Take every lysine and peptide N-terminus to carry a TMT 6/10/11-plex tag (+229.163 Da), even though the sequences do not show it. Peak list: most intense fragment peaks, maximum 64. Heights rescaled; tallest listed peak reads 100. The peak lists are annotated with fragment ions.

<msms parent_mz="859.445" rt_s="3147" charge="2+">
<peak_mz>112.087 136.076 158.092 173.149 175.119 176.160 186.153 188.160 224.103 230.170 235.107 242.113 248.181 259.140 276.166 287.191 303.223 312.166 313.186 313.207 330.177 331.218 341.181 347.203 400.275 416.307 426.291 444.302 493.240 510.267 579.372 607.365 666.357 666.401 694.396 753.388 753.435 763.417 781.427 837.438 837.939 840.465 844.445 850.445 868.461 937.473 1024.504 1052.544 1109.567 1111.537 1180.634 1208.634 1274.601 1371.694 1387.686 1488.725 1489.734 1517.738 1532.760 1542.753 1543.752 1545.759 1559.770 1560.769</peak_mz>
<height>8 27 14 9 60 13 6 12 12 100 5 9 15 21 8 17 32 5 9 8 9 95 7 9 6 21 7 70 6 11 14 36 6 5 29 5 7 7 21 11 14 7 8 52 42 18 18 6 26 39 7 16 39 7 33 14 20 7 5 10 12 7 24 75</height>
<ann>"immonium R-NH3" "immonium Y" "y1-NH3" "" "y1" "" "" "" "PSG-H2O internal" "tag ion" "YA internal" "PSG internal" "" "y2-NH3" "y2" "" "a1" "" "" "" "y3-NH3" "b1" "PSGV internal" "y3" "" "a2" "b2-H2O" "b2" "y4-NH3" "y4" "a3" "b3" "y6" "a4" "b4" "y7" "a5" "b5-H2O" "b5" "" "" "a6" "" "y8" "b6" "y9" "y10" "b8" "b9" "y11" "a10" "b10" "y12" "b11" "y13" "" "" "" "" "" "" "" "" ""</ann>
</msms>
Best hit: TLYSSSPSGVYATR (prob. 99%)
Modifications: only the fixed ones | Chemical formula: C73[13C]4H121N18[15N]O25 | Calculated monoisotopic mass: 1716.8886 Da | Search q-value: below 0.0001 | Protein's organism: Equus caballus | Order not shown by the fragments: none

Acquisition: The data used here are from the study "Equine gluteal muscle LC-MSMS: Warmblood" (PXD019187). In terms of species, the sample is from Equus caballus. Conditions of this sample: strain: Warmblood; material: gluteus medius muscle; mixed groups: myofibrillar myopathy and control horses in one TMT10 set; extract: RIPA buffer protein extract, tryptic peptides. Proteins were digested with trypsin. What were the spectra measured on? Q Exactive HF.